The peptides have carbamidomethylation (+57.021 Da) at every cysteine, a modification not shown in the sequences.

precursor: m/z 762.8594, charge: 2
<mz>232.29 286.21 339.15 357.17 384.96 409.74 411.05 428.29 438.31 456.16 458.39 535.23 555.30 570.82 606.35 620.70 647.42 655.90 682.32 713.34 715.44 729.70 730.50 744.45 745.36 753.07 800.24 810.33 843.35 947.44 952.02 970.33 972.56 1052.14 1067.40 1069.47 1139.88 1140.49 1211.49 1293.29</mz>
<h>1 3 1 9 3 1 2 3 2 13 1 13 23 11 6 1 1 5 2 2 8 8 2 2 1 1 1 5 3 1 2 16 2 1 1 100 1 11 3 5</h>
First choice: VDVAAPEQCPPEGR, probability 0.99
Mods: only the fixed ones
Formula: C63H101N19O23S
Precursor mass error: +0.3 ppm
Intensity explained: 84%
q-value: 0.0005
Precursor neutral mass: 1523.704 Da
Order not shown by the fragments: V1-D2, P6-E7, P11-R14
Annotated peaks:
- y9, 1069.47
- y5, 555.30
- b9, 970.33
- b5, 456.16
- b6-H2O, 535.23
- y10++, 570.82
- y10, 1140.49
- a4, 357.17
- y6, 715.44
- y11++, 606.35
- y12++, 655.90
- b8, 810.33
- a5, 428.29
- a3, 286.21
- y7, 843.35
- y11, 1211.49
- b7, 682.32
- b10, 1067.40

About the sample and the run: Source organism: Oryza sativa. Experimental condition: material: undifferentiated cultured cells; extract: tryptic digest; fraction: SCX fraction 1. Proteolysis was carried out with trypsin. Instrument: LTQ Orbitrap. Fragment m/z values are accurate only to about 0.5.